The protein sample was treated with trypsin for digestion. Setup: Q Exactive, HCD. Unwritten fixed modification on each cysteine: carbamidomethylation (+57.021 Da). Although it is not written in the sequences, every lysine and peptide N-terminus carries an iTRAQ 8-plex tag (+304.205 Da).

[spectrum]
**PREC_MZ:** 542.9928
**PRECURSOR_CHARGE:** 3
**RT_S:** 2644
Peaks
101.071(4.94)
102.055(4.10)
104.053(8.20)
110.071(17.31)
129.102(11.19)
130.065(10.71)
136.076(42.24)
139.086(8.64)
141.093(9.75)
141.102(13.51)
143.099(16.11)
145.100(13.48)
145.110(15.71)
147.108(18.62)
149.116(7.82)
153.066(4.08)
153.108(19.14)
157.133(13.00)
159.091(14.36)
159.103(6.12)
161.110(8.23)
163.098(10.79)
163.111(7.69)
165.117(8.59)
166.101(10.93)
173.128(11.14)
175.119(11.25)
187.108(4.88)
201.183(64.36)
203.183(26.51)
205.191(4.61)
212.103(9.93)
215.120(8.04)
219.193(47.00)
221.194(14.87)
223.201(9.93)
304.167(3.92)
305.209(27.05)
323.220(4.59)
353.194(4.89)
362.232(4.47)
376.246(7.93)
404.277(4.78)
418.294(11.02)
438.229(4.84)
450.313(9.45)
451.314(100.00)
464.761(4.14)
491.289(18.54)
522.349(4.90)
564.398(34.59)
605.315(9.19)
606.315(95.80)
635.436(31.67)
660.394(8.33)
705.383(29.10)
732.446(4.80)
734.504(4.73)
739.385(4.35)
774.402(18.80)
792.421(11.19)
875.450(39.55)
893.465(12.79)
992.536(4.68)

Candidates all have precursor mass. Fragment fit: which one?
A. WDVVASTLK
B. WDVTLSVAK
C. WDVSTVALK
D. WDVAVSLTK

Answer C: WDVSTVALK.

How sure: 0.99
Explained peaks:
y1 451.314
y2 564.398
y3 635.436
y4 734.504
b1 491.289
b2 606.315
b3 705.383
b4 792.421
b5 893.465
b6 992.536
b4-H2O 774.402
b5-H2O 875.450
int(VS) 187.108
immonium W 159.091
intact tag 305.209